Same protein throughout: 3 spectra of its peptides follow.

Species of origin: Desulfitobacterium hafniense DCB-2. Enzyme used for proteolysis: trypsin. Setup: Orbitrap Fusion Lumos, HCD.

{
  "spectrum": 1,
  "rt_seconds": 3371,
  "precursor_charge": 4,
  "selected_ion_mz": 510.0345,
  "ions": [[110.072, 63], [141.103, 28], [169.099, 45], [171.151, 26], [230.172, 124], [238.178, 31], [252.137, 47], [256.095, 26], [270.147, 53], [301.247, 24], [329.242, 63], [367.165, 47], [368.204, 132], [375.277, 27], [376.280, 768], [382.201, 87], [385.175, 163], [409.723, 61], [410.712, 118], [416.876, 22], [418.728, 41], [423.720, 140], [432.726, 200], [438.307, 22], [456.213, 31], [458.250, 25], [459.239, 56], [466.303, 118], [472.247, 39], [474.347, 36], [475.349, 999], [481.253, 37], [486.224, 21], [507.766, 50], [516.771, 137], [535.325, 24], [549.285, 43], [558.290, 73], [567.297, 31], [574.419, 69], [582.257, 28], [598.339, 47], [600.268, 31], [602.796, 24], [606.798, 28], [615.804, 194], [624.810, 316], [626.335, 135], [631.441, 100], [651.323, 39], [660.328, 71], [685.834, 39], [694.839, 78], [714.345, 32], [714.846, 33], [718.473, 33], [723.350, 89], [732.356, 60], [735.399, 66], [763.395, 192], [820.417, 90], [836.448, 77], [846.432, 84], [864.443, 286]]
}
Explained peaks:
  110.072 H immonium
  141.103 internal PA-CO
  169.099 internal PA
  230.172 intact tag
  238.178 y2++
  252.137 internal TPA-H2O
  270.147 internal TPA
  301.247 a1
  329.242 b1
  376.280 y1
  382.201 b4++
  385.175 internal PATD
  416.876 b9+++
  423.720 b5-H2O++
  432.726 b5++
  438.307 a2
  456.213 internal PATDA
  466.303 b2
  472.247 b6-H2O++
  475.349 y2
  481.253 b6++
  507.766 b7-H2O++
  516.771 b7++
  558.290 b8-H2O++
  567.297 b8++
  574.419 y3
  598.339 a3
  615.804 b9-H2O++
  624.810 b9++
  626.335 b3
  631.441 y4
  651.323 b10-H2O++
  660.328 b10++
  694.839 b11-H2O++
  718.473 y5
  723.350 b12-H2O++
  732.356 b12++
  735.399 a4
  763.395 b4
  836.448 a5
  846.432 b5-H2O
  864.443 b5
Proposed sequence: (tmt)-VHC(cam)HTPATDASGVVK(tmt) [0.99]

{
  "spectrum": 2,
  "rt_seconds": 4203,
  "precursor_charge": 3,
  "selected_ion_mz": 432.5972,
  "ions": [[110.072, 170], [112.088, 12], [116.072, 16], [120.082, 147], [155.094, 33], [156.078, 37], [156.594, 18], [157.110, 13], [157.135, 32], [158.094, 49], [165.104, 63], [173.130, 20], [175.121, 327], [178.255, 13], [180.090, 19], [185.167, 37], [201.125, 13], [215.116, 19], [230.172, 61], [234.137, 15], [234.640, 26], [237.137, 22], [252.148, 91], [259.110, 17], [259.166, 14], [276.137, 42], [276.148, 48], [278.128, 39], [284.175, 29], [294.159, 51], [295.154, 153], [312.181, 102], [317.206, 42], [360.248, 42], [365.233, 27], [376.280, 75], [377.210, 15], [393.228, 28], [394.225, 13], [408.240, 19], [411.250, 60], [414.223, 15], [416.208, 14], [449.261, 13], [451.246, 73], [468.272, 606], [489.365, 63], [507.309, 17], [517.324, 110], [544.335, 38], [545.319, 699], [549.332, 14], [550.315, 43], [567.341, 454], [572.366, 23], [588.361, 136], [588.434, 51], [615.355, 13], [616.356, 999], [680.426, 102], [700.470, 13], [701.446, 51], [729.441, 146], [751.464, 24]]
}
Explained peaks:
  110.072 H immonium
  112.088 R-NH3 immonium
  156.594 y2++
  157.110 y1-H2O
  158.094 y1-NH3
  175.121 y1
  230.172 intact tag
  234.640 y4++
  237.137 internal VH
  284.175 y5++
  294.159 internal GVH
  295.154 y2-NH3
  312.181 y2
  317.206 b1
  393.228 internal VGVH
  394.225 y3-NH3
  411.250 y3
  414.223 b2-H2O
  451.246 y4-NH3
  468.272 y4
  517.324 a3
  545.319 b3
  550.315 y5-NH3
  567.341 y5
  588.361 a4
  616.356 b4
  680.426 y6
  701.446 a5
  729.441 b5
  751.464 y7
Proposed sequence: (tmt)-SDIAIVGVHR [0.99]

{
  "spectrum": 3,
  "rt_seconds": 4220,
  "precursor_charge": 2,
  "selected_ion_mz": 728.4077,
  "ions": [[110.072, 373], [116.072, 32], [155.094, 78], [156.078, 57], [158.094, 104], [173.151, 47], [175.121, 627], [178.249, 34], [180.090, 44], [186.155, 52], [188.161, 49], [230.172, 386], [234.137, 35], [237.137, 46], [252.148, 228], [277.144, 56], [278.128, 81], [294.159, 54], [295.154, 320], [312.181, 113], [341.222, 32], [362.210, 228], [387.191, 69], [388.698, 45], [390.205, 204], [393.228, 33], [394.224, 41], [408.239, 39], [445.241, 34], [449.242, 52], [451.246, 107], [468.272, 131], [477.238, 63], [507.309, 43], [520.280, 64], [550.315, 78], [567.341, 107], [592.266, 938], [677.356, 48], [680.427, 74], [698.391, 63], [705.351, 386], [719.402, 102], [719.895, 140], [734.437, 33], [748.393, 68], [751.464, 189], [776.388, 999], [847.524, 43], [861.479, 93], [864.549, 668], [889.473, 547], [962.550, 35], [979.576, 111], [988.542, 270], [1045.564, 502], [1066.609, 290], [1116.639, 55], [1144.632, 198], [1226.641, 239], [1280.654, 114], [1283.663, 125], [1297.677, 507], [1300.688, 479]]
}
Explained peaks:
  110.072 H immonium
  158.094 y1-NH3
  175.121 y1
  230.172 intact tag
  237.137 internal VH
  294.159 internal GVH
  295.154 y2-NH3
  312.181 y2
  341.222 internal AIVG
  362.210 a1
  387.191 internal SDIA
  390.205 b1
  393.228 internal VGVH
  394.224 y3-NH3
  449.242 a2
  451.246 y4-NH3
  468.272 y4
  477.238 b2
  550.315 y5-NH3
  567.341 y5
  592.266 b3
  677.356 a4
  680.427 y6
  705.351 b4
  719.402 precursor-H2O++
  719.895 precursor-NH3++
  734.437 y7-NH3
  748.393 a5
  751.464 y7
  776.388 b5
  847.524 y8-NH3
  861.479 a6
  864.549 y8
  889.473 b6
  962.550 y9-NH3
  979.576 y9
  988.542 b7
  1045.564 b8
  1066.609 y10
  1116.639 a9
  1144.632 b9
Proposed sequence: (tmt)-C(cam)SDIAIVGVHR [0.99]

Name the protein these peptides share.
Sulfite reductase, dissimilatory-type beta subunit (Dhaf_0253, B8G0Q2).

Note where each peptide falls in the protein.
VHCHTPATDASGVVK (127-141), CSDIAIVGVHR (176-186), SDIAIVGVHR (177-186).

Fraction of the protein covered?
The peptides include 26 of the 352 residues of the protein (7%).